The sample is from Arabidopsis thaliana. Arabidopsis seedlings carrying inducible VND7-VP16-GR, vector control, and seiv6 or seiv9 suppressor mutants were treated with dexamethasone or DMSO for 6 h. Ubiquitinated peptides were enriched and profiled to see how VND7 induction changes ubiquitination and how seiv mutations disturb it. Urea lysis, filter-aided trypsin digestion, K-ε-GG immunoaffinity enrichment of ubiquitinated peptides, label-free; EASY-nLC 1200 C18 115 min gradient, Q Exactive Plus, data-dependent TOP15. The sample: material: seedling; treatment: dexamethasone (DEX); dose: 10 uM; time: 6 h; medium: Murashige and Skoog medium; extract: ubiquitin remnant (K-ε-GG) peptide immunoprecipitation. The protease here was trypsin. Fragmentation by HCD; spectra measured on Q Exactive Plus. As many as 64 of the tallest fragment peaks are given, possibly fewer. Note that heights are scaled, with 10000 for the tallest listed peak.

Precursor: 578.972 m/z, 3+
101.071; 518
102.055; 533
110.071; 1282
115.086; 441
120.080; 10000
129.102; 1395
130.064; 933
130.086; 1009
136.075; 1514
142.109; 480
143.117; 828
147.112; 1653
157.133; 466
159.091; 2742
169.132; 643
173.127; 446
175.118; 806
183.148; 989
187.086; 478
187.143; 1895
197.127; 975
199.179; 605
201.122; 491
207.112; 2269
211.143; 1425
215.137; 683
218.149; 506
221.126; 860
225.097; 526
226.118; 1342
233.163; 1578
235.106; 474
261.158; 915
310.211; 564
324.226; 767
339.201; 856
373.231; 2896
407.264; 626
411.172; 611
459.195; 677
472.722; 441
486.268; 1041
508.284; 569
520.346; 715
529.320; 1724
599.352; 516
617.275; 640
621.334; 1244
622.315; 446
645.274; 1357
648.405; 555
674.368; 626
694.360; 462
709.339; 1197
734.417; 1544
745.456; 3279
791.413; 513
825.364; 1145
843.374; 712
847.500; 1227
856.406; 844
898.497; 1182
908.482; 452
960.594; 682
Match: SFSHWPTFPQIFIK
Estimated probability: 99%
Elemental formula: C87H119N19O19 | Share of listed intensity explained: 58% | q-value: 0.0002 | Measured neutral mass: 1733.894 Da | Order taken from the database: S1-F2, S3-H4, P6-T7, F12-I13
Interpreted peaks:
| m/z | ion |
|---|---|
| 147.112 | y1 |
| 407.264 | y3 |
| 520.346 | y4 |
| 648.405 | y5 |
| 745.456 | y6 |
| 373.231 | y6++ |
| 235.106 | b2 |
| 459.195 | b4 |
| 645.274 | b5 |
| 843.374 | b7 |
| 129.102 | y1-H2O |
| 130.086 | y1-NH3 |
| 825.364 | b7-H2O |
| 207.112 | a2 |
| 617.275 | a5 |
| 225.097 | int(SH) |
| 226.118 | int(PQ) |
| 233.163 | int(IF-CO) |
| 261.158 | int(IF) |
| 339.201 | int(PQI) |
| 411.172 | int(SHW) |
| 486.268 | int(FPQI) |
| 599.352 | int(PQIFI) |
| 101.071 | Q immonium |
| 110.071 | H immonium |
| 120.080 | F immonium |
| 159.091 | W immonium |